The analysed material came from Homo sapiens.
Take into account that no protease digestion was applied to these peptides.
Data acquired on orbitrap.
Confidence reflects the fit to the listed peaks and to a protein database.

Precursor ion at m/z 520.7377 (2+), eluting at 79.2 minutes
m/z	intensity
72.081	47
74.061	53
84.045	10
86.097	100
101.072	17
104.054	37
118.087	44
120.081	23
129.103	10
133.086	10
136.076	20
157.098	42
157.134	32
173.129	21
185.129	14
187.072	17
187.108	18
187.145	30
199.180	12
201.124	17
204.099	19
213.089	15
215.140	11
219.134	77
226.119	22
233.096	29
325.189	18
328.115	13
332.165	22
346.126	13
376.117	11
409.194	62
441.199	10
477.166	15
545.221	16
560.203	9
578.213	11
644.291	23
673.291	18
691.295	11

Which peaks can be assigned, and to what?
| m/z | ion |
|---|---|
| 118.09 | y(1) |
| 219.13 | y(2) |
| 233.10 | b(2) |
| 477.17 | b(4) |
| 578.21 | b(5) |
| 691.30 | b(6) |
| 201.12 | y(2)-H2O |
| 332.17 | y(3)-H2O |
| 560.20 | b(5)-H2O |
| 673.29 | b(6)-H2O |
| 74.06 | a(1) |
| 187.15 | TL-CO internal |
| 215.14 | TL internal |
| 328.12 | EDT-H2O internal |
| 346.13 | EDT internal |
| 376.12 | MED internal |
| 72.08 | immonium V |
| 84.05 | immonium E-H2O |
| 86.10 | immonium L/I |
| 104.05 | immonium M |

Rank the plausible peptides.
TMEDTLMTV [confident]

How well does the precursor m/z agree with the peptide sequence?
The m/z calculates to 520.7356, so the error is +4.1 ppm.

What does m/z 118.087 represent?
m/z 118.087, ion y(1), the last residue (V), charge 1+.

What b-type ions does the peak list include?
b2, b4, b5 and b6.